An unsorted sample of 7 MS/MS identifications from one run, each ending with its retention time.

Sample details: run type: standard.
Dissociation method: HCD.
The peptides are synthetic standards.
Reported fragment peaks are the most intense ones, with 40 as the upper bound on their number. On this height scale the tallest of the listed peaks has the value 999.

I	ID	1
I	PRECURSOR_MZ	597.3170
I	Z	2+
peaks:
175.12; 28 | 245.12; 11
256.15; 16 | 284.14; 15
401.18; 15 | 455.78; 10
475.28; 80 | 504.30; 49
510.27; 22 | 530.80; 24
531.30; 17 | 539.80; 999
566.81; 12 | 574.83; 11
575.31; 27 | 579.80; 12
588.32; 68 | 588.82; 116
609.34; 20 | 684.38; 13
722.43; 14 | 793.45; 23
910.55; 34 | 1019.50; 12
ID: DERALVFTSR (confidence 0.99)
Peak identities: 175.12 y1, 245.12 y2-NH3, 401.18 b3, 475.28 y8++, 510.27 y4, 530.80 y9-H2O++, 531.30 y9-NH3++, 539.80 y9++, 588.32 p-H2O++, 609.34 y5, 684.38 b6, 722.43 y6, 793.45 y7, 1019.50 b9
Eluted at 30.2 min

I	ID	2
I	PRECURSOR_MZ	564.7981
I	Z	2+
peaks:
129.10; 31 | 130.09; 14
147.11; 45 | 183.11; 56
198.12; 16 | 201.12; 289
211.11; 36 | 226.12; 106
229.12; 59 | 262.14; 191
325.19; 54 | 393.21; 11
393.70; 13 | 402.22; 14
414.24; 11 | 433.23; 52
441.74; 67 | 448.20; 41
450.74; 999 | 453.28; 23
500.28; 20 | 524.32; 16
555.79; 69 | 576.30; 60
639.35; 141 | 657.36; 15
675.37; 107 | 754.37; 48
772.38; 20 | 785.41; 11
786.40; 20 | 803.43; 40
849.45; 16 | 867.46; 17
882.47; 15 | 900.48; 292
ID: EVPQVKADDK (confidence 0.99)
Peak identities: 129.10 y1-H2O, 130.09 y1-NH3, 147.11 y1, 198.12 internal PQ-CO, 201.12 a2, 211.11 b2-H2O, 226.12 internal PQ, 229.12 b2, 262.14 y2, 325.19 internal VPQ, 393.21 y7-H2O++, 393.70 y7-NH3++, 402.22 y7++, 414.24 internal VKAD, 441.74 y8-H2O++, 448.20 y4, 450.74 y8++, 453.28 internal PQVK, 500.28 y9++, 524.32 internal PQVKA, 555.79 p-H2O++, 576.30 y5, 639.35 internal PQVKAD, 657.36 y6-H2O, 675.37 y6, 785.41 y7-H2O, 786.40 y7-NH3, 803.43 y7, 849.45 b8-H2O, 867.46 b8, 882.47 y8-H2O, 900.48 y8
Eluted at 15.6 min

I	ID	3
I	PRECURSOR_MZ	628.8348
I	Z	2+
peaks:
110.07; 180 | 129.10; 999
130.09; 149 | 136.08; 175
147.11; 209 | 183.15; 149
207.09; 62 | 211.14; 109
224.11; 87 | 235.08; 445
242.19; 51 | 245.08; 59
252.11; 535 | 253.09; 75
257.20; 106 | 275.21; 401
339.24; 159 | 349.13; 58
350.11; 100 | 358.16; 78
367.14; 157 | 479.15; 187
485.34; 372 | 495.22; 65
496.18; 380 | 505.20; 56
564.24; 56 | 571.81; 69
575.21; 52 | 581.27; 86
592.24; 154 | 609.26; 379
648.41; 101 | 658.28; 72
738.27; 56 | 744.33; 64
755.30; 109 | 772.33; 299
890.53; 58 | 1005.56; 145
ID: NHDEIYPIKK (confidence 0.99)
Peak identities: 110.07 immonium H, 129.10 y1-H2O, 130.09 y1-NH3, 136.08 immonium Y, 147.11 y1, 183.15 internal PI-CO, 211.14 internal PI, 224.11 a2, 235.08 b2-NH3, 242.19 internal IK, 245.08 internal DE, 252.11 b2, 257.20 y2-H2O, 275.21 y2, 339.24 internal PIK, 349.13 b3-H2O, 350.11 b3-NH3, 358.16 internal DEI, 367.14 b3, 479.15 b4-NH3, 485.34 y4, 495.22 internal HDEI, 496.18 b4, 571.81 y9++, 581.27 a5, 592.24 b5-NH3, 609.26 b5, 648.41 y5, 744.33 a6, 755.30 b6-NH3, 772.33 b6, 890.53 y7, 1005.56 y8
Eluted at 19.1 min

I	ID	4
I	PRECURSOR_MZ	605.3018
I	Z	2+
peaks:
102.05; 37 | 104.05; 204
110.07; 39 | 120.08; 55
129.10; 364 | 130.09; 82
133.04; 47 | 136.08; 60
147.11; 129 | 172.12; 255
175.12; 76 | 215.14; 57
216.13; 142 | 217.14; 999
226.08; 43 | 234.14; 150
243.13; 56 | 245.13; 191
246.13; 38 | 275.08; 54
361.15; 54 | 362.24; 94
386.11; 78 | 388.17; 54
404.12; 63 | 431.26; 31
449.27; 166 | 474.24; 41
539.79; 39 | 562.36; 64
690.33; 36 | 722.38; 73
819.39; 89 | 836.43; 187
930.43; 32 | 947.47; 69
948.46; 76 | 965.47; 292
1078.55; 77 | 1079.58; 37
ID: MLENC[Carbamidomethyl]LSKSK (confidence 0.99)
Peak identities: 102.05 immonium E, 104.05 immonium M, 129.10 y1-H2O, 130.09 y1-NH3, 133.04 immonium C(cam), 147.11 y1, 215.14 internal LE-CO, 216.13 y2-H2O, 217.14 a2, 234.14 y2, 243.13 internal LE, 245.13 b2, 275.08 internal NC[Carbamidomethyl], 361.15 internal C[Carbamidomethyl]LS, 362.24 y3, 386.11 internal ENC[Carbamidomethyl]-H2O, 388.17 internal NC[Carbamidomethyl]L, 404.12 internal ENC[Carbamidomethyl], 431.26 y4-H2O, 449.27 y4, 474.24 y8-H2O++, 539.79 y9++, 562.36 y5, 722.38 y6, 836.43 y7, 947.47 y8-H2O, 948.46 y8-NH3, 965.47 y8, 1078.55 y9
Eluted at 19.8 min

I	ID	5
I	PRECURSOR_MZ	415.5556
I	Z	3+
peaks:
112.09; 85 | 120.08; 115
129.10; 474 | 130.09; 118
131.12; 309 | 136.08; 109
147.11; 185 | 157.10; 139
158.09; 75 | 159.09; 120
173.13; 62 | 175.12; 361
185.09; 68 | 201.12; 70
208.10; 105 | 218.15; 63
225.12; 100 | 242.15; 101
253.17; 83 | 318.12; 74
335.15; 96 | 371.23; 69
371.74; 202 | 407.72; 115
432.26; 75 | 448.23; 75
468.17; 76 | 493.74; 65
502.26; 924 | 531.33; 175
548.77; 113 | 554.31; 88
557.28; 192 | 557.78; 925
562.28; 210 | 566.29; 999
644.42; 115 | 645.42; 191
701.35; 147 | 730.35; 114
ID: LQGDLRNLC[Carbamidomethyl]R (confidence 0.99)
Peak identities: 112.09 immonium R-NH3, 158.09 y1-NH3, 175.12 y1, 225.12 b2-NH3, 242.15 b2, 318.12 y2-NH3, 335.15 y2, 407.72 y6-NH3++, 448.23 y3, 493.74 y8-NH3++, 502.26 y8++, 557.28 y9-H2O++, 557.78 y9-NH3++, 562.28 y4, 566.29 y9++, 701.35 y5-NH3
Eluted at 25.3 min

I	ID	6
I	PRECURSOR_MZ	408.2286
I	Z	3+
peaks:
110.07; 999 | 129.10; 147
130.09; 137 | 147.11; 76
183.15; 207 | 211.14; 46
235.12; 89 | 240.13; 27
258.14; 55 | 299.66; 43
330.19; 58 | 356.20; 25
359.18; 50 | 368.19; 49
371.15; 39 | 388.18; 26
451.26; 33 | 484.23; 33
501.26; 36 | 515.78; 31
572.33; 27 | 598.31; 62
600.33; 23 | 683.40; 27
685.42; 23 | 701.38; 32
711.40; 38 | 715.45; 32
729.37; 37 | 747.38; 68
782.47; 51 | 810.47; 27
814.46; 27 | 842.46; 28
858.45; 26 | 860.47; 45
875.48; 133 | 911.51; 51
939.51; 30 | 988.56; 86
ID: HPLC[Carbamidomethyl]ARLVEK (confidence 0.99)
Peak identities: 110.07 immonium H, 129.10 y1-H2O, 130.09 y1-NH3, 147.11 y1, 183.15 internal PL-CO, 211.14 internal PL, 235.12 b2, 258.14 y2-H2O, 330.19 b3-H2O, 359.18 b6-H2O++, 368.19 b6++, 388.18 internal C[Carbamidomethyl]AR, 501.26 internal LC[Carbamidomethyl]AR, 598.31 internal PLC[Carbamidomethyl]AR, 711.40 internal PLC[Carbamidomethyl]ARL, 715.45 y6, 858.45 y7-NH3, 875.48 y7, 988.56 y8
Eluted at 19.2 min

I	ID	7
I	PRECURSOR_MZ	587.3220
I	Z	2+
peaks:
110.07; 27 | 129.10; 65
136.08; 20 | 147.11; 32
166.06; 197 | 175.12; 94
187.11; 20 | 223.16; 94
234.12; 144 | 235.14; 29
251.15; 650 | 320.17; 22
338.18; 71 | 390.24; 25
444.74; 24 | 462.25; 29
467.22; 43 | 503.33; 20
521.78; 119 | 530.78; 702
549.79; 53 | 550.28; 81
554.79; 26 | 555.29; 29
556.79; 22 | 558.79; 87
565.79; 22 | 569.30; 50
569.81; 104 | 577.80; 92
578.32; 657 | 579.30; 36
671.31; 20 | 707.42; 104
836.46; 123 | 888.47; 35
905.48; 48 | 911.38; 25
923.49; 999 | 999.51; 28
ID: IHSEGFLSKR (confidence 0.99)
Peak identities: 110.07 immonium H, 175.12 y1, 223.16 a2, 251.15 b2, 320.17 b3-H2O, 338.18 b3, 390.24 y3, 462.25 y8++, 467.22 b4, 503.33 y4, 521.78 y9-H2O++, 530.78 y9++, 578.32 p-H2O++, 671.31 b6, 707.42 y6, 836.46 y7, 905.48 y8-H2O, 923.49 y8
Eluted at 19.4 min